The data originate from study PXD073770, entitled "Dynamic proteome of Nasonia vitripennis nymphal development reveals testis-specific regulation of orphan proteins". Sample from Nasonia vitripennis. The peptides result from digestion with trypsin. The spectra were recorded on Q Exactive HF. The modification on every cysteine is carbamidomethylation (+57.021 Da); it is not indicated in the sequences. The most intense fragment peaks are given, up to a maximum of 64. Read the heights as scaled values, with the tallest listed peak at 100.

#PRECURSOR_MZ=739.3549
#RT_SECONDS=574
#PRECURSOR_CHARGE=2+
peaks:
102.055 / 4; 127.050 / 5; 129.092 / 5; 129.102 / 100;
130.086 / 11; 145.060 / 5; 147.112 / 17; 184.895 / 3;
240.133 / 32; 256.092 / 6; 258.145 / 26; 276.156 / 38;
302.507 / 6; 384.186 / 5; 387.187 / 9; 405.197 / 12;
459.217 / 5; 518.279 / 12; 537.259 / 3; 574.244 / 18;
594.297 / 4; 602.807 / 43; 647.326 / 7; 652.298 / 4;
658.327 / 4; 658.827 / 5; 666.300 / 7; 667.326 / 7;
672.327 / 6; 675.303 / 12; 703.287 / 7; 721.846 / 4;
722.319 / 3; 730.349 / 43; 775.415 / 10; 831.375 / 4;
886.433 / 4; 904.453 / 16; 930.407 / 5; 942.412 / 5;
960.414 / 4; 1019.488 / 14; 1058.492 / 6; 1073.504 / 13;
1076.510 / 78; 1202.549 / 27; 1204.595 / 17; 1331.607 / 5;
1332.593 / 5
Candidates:
1. GSEKGDEKELEEK, probability 99%
Modified residues: none | Calculated mass: 1476.6944 Da | Matched intensity: 87% | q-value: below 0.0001 | Source protein: serine--tRNA ligase (100114394, A0A7M7G4X7) | Protein positions: 255-267 | Precursor neutral mass: 1476.695 Da | Stretches of unproven order: G1-S2
Annotation: 102.055 -> E immonium, 127.050 -> b2-H2O, 129.102 -> y1-H2O, 130.086 -> y1-NH3, 145.060 -> b2, 147.112 -> y1, 256.092 -> b3-H2O, 258.145 -> y2-H2O, 276.156 -> y2, 384.186 -> b4-H2O, 387.187 -> y3-H2O, 405.197 -> y3, 459.217 -> b5, 518.279 -> y4, 537.259 -> b10++, 574.244 -> b6, 594.297 -> y10-NH3++, 602.807 -> y10++, 647.326 -> y5, 658.327 -> y11-H2O++, 658.827 -> y11-H2O++ iso1, 666.300 -> b12++, 667.326 -> y11++, 703.287 -> b7, 730.349 -> p-H2O++, 775.415 -> y6, 831.375 -> b8, 904.453 -> y7, 942.412 -> b9-H2O, 960.414 -> b9, 1019.488 -> y8, 1058.492 -> y9-H2O, 1073.504 -> b10, 1076.510 -> y9, 1202.549 -> b11, 1204.595 -> y10, 1331.607 -> b12